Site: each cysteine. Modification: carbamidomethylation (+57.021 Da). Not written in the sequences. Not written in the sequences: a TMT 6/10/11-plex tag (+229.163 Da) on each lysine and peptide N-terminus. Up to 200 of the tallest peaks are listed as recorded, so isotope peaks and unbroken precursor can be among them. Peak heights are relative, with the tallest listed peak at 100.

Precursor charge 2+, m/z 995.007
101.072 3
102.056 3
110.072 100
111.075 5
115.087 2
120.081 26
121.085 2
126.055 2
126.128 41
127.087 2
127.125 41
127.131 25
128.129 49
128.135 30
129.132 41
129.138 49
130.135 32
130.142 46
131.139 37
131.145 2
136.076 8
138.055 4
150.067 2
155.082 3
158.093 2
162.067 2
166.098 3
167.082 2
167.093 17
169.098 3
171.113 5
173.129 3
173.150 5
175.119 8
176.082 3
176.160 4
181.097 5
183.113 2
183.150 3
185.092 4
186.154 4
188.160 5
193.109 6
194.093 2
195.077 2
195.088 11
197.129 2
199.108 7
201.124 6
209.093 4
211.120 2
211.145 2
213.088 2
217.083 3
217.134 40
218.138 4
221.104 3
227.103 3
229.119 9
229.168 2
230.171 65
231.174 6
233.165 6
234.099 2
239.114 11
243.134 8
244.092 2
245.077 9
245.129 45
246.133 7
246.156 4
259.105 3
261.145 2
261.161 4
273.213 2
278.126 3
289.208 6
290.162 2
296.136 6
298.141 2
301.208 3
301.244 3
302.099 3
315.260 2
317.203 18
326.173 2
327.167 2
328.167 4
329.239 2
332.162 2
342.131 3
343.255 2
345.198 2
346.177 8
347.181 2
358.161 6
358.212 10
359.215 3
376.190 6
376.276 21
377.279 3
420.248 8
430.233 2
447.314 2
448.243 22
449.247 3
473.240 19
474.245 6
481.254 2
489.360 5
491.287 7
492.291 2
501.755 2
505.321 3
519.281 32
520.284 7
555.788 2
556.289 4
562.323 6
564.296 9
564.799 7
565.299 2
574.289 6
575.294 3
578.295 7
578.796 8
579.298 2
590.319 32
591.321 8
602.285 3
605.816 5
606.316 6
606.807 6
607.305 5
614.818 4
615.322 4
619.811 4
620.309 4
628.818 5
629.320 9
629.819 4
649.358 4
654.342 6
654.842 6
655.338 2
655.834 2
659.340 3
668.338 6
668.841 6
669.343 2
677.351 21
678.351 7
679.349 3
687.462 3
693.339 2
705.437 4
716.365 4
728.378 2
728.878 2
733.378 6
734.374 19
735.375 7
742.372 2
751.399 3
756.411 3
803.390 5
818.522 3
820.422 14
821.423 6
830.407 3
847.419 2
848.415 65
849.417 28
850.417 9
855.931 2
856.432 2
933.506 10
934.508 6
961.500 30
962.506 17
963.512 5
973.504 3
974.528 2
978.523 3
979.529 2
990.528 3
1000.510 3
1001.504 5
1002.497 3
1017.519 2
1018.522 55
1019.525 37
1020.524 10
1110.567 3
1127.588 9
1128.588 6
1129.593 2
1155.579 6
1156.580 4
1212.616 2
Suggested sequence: SMAASGNLGHTPFLDEL
Reliability: high
Next best: -
Modifications: only the fixed ones
Formula: C84[13C]4H138N21[15N]O28S
Theoretical neutral mass: 1987.9876 Da
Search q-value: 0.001
From protein: Cytochrome b-c1 complex subunit 2, mitochondrial (Uqcrc2, Q9DB77)
Observed mass: 1987.999 Da
Annotated peaks: imm. H = 110.072, whole tag = 230.171, b7 = 848.415, b9 = 1018.522, reporter ion = 129.138, reporter ion = 128.129, reporter ion = 130.142, internal-PF = 245.129, reporter ion = 126.128, reporter ion = 129.132, reporter ion = 127.125, internal-PF-CO = 217.134, b9 13C = 1019.525, reporter ion = 131.139, reporter ion = 130.135, b3 = 519.281, b4 = 590.319, reporter ion = 128.135, b8 = 961.500, b7 13C = 849.417, imm. F = 120.081, reporter ion = 127.131, b2 = 448.243, b5 = 677.351, internal-PFLD = 473.240, b6 = 734.374, b1 = 317.203, internal-GH-CO = 167.093, b8 13C = 962.506, a7 = 820.422, internal-HT = 239.114, internal-GH = 195.088, a8 = 933.506, b9 13C2 = 1020.524, internal-PFL = 358.212, b7 13C2 = 850.417, a10 = 1127.588, internal-DE = 245.077, internal-LD = 229.119, b4 13C = 591.321, internal-TPF = 346.177, y2-H2O = 243.134, b10 2+ 13C = 578.796, a2 = 420.248, b10 2+ = 578.295, a3 = 491.287, internal-PF 13C = 246.133, internal-TP = 199.108, b6 13C = 735.375, b3 13C = 520.284, b5 13C = 678.351, y6 = 733.378, a10 13C = 1128.588, internal-LD-CO = 201.124, internal-GHT = 296.136, b10 = 1155.579, b12-H2O 2+ = 668.338, a1 = 289.208, whole tag 13C = 231.174, a8 13C = 934.508, internal-FL-CO = 233.165, a7 13C = 821.423, internal-PFLD 13C = 474.245, a4 = 562.323, y3-H2O = 358.161, b12-H2O 2+ 13C = 668.841, internal-FLD = 376.190, b11 2+ = 628.818, internal-LG = 171.113, b8 13C2 = 963.512, internal-TP-H2O = 181.097, imm. H 13C = 111.075, b9-NH3 = 1001.504, internal-PF-CO 13C = 218.138, b10 13C = 1156.580, b6-H2O = 716.365, a5 = 649.358, b11-H2O 2+ = 619.811, b11-H2O 2+ 13C = 620.309, internal-FL = 261.161, internal-TPF-H2O = 328.167, internal-PFLDE = 602.285, b2 13C = 449.247, imm. E = 102.056, internal-SGN = 259.105, internal-DE-CO = 217.083, b5-H2O = 659.340, b7-H2O = 830.407, b5 13C2 = 679.349, internal-GHT-H2O = 278.126, internal-PFL 13C = 359.215, a9 = 990.528, b9-H2O = 1000.510, internal-HT-H2O = 221.104, a10 13C2 = 1129.593, b15-H2O 2+ 13C = 856.432, imm. F 13C = 121.085, a3 13C = 492.291, b12-H2O 2+ 13C2 = 669.343, b2-H2O = 430.233, reporter ion = 131.145, internal-TPF 13C = 347.181, b15-H2O 2+ = 855.931, internal-HT-CO = 211.120, b10 2+ 13C2 = 579.298, y2 = 261.145, b13-NH3 2+ = 742.372

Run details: The sample originates from Mus musculus. Sample details: material: skeletal muscle. For digestion, trypsin was used. MS/MS acquired on Q Exactive HF.